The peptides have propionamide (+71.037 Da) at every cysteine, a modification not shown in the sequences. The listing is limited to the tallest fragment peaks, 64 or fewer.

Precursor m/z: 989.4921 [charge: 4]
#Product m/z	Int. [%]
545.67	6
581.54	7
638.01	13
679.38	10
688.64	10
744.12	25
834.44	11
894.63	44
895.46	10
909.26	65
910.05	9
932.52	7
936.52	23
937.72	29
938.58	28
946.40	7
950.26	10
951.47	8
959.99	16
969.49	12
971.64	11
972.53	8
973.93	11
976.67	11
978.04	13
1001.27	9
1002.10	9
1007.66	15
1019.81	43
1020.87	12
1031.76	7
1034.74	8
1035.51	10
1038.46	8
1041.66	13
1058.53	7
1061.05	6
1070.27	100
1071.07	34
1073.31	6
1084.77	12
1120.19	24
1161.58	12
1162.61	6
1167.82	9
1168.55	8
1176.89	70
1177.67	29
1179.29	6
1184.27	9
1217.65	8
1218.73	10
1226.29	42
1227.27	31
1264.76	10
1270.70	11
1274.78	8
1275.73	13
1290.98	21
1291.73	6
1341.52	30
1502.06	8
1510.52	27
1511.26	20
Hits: {"LGSFTSQIAQGALTEVNVTYSGDIAAHDTAPLTM[+15.9949]ALM[+15.9949]K": "90%"}
Mods: oxidation on M34 and oxidation on M37
Elemental formula: C171H276N44O59S2
Error: +0.1 ppm
Share of listed intensity explained: 50%
Backbone bonds with an ion: 11 of 37
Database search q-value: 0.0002
Precursor neutral mass: 3953.939 Da
Peaks accounted for: 1070.27 is y20++, 1176.89 is y22++, 909.26 is b18++, 894.63 is y25+++ or y17++, 1019.81 is y19++, 1226.29 is y23++, 1341.52 is y25++, 1510.52 is b30++, 936.52 is y8, 1290.98 is y24++, 959.99 is b19++, 1007.66 is y9, 1161.58 is b12, 1084.77 is b21++, 834.44 is b8, 1274.78 is b13, 581.54 is b12++, 932.52 is y26+++, 1061.05 is y20-H2O++, 1162.61 is b12 isotope

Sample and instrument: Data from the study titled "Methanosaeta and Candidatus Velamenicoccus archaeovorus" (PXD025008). Experimental condition: run type: fraction series; organism: Methanosaeta and Candidatus Velamenicoccus archaeovorus (enrichment culture); material: cells; medium: methanogenic medium with limonene as carbon source; extract: 10 000 S pellet (10kS cells); fraction: gel slice 02. enzyme=trypsin. The measurements used LTQ Orbitrap Velos as the mass spectrometer and CID for fragmentation. Fragments were measured at unit resolution, so match them within 0.5 m/z.